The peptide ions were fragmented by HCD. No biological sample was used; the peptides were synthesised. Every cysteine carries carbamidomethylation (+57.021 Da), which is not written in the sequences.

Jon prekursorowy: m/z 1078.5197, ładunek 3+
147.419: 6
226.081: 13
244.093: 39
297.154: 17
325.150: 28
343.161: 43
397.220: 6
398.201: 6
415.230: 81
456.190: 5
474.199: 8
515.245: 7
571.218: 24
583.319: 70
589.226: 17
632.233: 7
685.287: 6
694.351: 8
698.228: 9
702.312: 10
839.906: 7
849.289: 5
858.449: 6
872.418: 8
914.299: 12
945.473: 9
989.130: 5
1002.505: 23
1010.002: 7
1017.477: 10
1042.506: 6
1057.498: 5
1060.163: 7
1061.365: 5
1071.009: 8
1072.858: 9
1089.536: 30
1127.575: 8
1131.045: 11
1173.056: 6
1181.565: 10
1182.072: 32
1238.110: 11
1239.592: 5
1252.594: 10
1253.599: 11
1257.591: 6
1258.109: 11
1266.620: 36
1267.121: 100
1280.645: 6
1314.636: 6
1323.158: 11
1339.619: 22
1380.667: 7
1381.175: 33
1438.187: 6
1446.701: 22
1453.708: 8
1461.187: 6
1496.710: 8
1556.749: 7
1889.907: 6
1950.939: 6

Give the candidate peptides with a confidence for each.
ENVMDIGLTNEKPNPELSYSGSFQPAPGNK
Match confidence: very strong

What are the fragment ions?
b2-H2O 226.08, b2 244.09, internal QPA 297.15, b3-H2O 325.15, b3 343.16, y4-H2O 397.22, y4-NH3 398.20, y4 415.23, b4-H2O 456.19, b4 474.20, b5-H2O 571.22, y6 583.32, b5 589.23, b6-NH3 685.29, y7-NH3 694.35, b6 702.31, y16++ 839.91, y8 858.45, b8 872.42, y9 945.47, y10 1002.51, y11 1089.54, y21++ 1131.05, y22-NH3++ 1173.06, y22++ 1181.57, y23++ 1238.11, y12 1252.59, y12 isotope 1253.60, y24-NH3++ 1258.11, y24++ 1266.62, y24++ isotope 1267.12, y25-NH3++ 1314.64, y25++ 1323.16, y13 1339.62, y26++ 1380.67, y18 1889.91

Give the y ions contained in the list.
y4, y6, y8, y9, y10, y11, y12, y13, y16, y18, y21, y22, y23, y24, y25 and y26.

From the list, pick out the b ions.
b2, b3, b4, b5, b6 and b8.